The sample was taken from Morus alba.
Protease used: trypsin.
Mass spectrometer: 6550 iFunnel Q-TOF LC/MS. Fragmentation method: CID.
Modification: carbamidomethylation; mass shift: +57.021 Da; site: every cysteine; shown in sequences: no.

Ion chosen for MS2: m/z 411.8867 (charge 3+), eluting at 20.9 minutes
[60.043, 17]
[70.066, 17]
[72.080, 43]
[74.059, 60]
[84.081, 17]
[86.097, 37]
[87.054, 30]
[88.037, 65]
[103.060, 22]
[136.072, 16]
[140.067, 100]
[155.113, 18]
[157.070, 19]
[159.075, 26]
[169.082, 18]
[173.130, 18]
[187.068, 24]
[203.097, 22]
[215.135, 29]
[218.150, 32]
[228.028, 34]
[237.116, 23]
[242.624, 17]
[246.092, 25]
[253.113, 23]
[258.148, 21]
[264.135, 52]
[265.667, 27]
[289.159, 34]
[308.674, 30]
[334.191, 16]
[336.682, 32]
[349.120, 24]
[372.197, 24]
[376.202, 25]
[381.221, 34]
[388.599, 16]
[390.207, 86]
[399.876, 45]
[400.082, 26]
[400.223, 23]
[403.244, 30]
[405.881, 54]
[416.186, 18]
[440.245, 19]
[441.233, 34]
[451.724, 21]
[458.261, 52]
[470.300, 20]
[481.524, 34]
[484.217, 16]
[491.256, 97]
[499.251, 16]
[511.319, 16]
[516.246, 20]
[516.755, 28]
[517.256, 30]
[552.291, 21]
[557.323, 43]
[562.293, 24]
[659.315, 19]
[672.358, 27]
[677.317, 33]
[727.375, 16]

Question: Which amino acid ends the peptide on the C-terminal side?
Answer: It is arginine (R).

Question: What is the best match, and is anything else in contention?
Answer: DKLTVDATTNR (0.99)

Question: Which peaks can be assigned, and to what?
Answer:
491.256	y4
390.207	y3
74.059	imm T
405.881	p-H2O³⁺
458.261	b4
72.080	imm V
557.323	b5
86.097	imm L/I
441.233	b4-NH3
289.159	y2
677.317	y6
336.682	b6²⁺
87.054	imm N
672.358	b6
372.197	b7²⁺
562.293	y5
440.245	b4-H2O
659.315	y6-H2O
84.081	imm K-NH3

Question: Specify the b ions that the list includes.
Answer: b4, b5, b6 and b7.

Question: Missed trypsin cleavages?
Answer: Cleavage did not occur after K2; the total is 1.

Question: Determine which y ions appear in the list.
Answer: y2, y3, y4, y5 and y6.

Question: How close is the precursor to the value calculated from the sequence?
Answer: theoretical_mz=411.8860; error=+1.8 ppm.